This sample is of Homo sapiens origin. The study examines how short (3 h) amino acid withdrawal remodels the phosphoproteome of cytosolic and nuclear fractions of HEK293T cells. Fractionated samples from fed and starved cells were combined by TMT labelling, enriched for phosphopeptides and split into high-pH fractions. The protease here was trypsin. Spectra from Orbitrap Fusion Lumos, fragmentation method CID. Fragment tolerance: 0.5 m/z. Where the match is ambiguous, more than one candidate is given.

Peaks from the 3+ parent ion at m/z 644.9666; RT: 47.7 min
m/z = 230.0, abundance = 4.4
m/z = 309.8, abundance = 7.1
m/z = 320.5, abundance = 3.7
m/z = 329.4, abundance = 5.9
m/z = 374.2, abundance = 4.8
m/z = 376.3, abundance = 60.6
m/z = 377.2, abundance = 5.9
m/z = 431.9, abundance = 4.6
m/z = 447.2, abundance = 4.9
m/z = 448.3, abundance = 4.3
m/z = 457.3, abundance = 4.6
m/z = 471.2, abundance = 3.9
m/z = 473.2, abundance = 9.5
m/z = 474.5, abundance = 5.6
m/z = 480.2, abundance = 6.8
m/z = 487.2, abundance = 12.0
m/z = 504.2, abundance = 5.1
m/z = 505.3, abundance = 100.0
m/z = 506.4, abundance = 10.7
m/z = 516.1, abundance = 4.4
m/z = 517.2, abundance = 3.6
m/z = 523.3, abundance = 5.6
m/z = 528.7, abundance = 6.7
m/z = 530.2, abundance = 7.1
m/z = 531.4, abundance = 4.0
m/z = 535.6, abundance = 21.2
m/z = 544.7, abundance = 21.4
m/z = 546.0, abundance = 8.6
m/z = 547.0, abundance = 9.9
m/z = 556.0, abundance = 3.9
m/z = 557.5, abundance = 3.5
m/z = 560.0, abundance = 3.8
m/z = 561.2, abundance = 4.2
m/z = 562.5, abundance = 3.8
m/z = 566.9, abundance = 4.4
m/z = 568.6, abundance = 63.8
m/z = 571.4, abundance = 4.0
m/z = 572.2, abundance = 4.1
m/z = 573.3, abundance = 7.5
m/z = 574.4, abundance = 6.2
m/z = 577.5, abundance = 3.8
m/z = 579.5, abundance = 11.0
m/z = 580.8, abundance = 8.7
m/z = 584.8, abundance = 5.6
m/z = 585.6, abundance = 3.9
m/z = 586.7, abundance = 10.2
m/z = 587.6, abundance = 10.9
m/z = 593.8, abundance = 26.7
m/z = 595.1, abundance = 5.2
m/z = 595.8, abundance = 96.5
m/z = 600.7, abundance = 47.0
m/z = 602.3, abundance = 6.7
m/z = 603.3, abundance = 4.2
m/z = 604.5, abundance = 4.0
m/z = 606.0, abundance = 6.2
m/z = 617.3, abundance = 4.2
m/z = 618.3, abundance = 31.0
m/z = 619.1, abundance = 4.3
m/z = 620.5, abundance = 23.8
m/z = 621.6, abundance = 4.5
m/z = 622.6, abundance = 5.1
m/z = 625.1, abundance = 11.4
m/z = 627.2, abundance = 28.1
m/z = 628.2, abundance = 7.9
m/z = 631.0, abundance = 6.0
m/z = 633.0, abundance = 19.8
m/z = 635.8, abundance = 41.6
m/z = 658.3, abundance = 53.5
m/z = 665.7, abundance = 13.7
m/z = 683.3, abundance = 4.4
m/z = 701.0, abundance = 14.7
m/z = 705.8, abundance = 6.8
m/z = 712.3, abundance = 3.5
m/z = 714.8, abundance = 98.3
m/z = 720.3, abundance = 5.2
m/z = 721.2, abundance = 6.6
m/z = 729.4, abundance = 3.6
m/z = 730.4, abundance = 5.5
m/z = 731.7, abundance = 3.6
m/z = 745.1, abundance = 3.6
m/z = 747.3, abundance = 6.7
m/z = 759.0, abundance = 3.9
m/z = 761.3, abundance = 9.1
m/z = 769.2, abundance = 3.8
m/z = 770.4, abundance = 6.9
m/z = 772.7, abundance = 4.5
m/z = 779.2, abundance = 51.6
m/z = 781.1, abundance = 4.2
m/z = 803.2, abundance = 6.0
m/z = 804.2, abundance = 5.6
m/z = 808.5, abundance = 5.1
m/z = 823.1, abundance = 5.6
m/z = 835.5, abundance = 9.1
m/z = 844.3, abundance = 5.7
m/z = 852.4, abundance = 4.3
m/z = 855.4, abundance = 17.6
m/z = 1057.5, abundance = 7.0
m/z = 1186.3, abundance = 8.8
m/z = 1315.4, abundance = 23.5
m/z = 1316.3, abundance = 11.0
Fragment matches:
| m/z | ion |
|---|---|
| 376.3 | y1 |
| 377.2 | y1 iso1 |
| 487.2 | y2-H2O or y6-H2O^2+ |
| 505.3 | y2 |
| 506.4 | y2 iso1 |
| 544.7 | b8-H3PO4^2+ |
| 586.7 | y7^2+ |
| 593.8 | b8^2+ |
| 602.3 | y8-H3PO4^2+ |
| 618.3 | y3 |
| 619.1 | y3 iso1 |
| 658.3 | b9^2+ |
| 665.7 | b10-H3PO4^2+ |
| 714.8 | b10^2+ |
| 729.4 | y4-H2O |
| 747.3 | y4 |
| 761.3 | b5 |
| 779.2 | b11^2+ |
| 1057.5 | b7 |
| 1186.3 | b8 |
| 1315.4 | b9 |
| 1316.3 | b9 iso1 |
Top candidate: (+229.16)-MSSPET(+79.97)DEEIEK(+229.16)
Estimated probability: 0.85
Other contenders: (+229.16)-MSS(+79.97)PETDEEIEK(+229.16) (confidence 0.10)
These differ only in where the modification sits.
Modifications: a TMT 6/10/11-plex tag on the N-terminus, phosphorylation on T6 and a TMT 6/10/11-plex tag on K12; Precursor mass error: -3.2 ppm; Explained intensity: 43%; Bond coverage: 6 of 11; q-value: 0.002; Protein match: BRCA1-A complex subunit Abraxas 1 (ABRAXAS1, Q6UWZ7); Position in protein: 385-396; Neutral mass: 1931.878 Da; Order not fixed by the main ion series: M1-E5, T6-D7